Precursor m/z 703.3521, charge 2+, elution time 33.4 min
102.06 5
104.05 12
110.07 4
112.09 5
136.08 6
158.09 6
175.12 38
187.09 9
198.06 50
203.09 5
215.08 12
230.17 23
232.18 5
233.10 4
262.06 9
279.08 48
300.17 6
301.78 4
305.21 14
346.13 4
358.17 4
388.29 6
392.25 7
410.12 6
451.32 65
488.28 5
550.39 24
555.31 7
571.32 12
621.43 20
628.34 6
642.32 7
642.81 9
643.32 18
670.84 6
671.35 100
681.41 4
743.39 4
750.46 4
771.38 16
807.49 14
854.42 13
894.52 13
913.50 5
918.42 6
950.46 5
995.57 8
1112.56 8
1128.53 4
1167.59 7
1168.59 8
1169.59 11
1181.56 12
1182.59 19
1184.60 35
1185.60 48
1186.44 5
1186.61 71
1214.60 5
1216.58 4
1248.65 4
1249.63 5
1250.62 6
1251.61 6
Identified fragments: y1 +R 175.12, y4 +IAE 488.28, b1 +(+304.21)-S 392.25, b2 +Y 555.31, b4 +SE 771.38, b5 +M(+15.99) 918.42, y1-NH3 158.09, y3-NH3 358.17, y5-CH4SO 571.32, y8-CH4SO 950.46, b5-CH4SO 854.42, b8-CH4SO 1167.59, a4 743.39, precursor-CH4SO^2 671.35, imm E 102.06, imm M 104.05, imm R-NH3 112.09, imm Y 136.08, cleaved tag 305.21, b8-CH4SO M+1 1168.59, b8-CH4SO M+2 1169.59
Leading candidate: (+304.21)-SYSEM(+15.99)IAER (highly likely, 90%)
Modifications: a TMTpro tag on the N-terminus and oxidation on M5 | Formula: C53[13C]7H97N13[15N]2O21S | Calculated mass: 1404.6880 Da | Error: +1.2 ppm | Observed mass: 1404.690 Da

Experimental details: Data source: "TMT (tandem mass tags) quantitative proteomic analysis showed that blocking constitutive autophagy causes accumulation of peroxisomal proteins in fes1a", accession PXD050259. Sampled organism(s): Arabidopsis thaliana. Recorded for this sample: material: seedlings; medium: MS solid medium. Protease: trypsin. Instrument: Q Exactive HF, HCD.